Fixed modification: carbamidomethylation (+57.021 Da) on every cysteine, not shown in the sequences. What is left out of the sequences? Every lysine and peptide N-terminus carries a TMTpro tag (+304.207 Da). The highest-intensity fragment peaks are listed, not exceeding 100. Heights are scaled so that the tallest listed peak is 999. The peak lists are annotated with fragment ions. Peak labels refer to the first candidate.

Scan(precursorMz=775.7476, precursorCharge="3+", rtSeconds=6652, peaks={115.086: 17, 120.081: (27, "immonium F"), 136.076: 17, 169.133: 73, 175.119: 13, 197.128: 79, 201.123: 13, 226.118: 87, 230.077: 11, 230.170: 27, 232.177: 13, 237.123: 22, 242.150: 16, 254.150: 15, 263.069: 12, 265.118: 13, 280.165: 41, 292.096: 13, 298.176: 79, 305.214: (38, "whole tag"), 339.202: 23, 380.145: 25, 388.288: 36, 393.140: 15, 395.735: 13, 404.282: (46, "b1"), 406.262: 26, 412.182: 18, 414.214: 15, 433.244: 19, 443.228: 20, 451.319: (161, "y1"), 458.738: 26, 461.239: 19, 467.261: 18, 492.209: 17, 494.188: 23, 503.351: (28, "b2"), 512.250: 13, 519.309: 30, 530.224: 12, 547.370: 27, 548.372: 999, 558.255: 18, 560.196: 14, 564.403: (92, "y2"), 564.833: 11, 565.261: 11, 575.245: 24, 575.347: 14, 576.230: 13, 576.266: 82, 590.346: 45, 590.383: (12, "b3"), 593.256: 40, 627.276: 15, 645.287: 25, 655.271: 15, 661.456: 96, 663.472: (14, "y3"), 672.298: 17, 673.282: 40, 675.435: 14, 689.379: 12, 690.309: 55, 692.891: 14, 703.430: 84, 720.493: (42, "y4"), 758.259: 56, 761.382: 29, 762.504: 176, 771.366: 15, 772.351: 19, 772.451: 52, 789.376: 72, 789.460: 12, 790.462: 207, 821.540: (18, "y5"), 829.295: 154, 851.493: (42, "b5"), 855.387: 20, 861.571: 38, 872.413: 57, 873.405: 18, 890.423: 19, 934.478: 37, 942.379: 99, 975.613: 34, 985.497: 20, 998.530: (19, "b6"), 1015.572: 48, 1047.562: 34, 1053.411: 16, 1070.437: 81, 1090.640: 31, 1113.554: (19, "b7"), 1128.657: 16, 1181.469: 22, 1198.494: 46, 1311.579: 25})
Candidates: {"VVSNFM(+15.99)DFDETGVLK": "fairly confident"}
Molecular formula: C92[13C]14H167N19[15N]4O32S
Calculated mass: 2324.2219 Da
Matched intensity: 12%
Cleavages seen: 11 of 14

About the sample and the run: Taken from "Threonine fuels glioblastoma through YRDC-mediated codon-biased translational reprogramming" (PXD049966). Species: Homo sapiens. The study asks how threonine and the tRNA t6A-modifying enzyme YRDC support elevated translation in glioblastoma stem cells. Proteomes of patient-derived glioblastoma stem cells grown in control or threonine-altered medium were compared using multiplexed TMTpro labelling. Experimental condition: strain: GSC456; material: glioblastoma stem cells; health: glioblastoma; fraction: 04. The enzyme used for digestion was trypsin. Instrument: Orbitrap Fusion Lumos, HCD.